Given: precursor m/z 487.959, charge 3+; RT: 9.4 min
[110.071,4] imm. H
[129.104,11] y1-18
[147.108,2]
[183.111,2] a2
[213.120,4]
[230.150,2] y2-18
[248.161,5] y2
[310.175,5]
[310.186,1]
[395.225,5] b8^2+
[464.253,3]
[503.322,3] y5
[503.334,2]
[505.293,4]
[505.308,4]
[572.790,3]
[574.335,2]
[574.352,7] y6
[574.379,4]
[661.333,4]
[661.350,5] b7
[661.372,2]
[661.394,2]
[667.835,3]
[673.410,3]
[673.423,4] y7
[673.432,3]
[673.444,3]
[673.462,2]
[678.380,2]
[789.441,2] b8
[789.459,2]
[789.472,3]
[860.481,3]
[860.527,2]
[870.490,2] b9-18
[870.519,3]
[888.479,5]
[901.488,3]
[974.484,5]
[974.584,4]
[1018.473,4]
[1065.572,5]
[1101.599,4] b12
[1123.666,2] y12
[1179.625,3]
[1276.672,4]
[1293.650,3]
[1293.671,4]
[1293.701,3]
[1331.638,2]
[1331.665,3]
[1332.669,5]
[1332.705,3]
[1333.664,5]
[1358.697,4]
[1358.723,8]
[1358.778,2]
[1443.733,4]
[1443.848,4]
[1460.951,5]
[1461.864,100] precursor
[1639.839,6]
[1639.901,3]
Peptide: [Gln->pyro-Glu]-QVKGHGAKVAAALTK
Certainty: strong
Not ruled out: nothing close
Mods: cyclisation to pyroglutamate on the N-terminus
Molecular formula: C65H112N20O18
Calculated monoisotopic mass: 1460.8463 Da
Intensity explained: 49%
From protein: Hemoglobin subunit alpha (HBA, P01966)
Organism: Bos taurus
Measured neutral mass: 1460.855 Da

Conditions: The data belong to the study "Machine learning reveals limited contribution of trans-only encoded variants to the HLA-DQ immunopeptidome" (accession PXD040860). The specimen is from Homo sapiens. Experimental condition: run type: fraction series; strain: IHW09090; material: HLA-homozygous B lymphoblastoid cells; medium: RPMI with 15% fetal bovine serum and sodium pyruvate; extract: HLA-DQ-bound peptides (SPVL3 antibody affinity eluate); fraction: RP-HPLC fraction 17. The peptides were analyzed without enzymatic digestion. Recorded on TripleTOF 5600.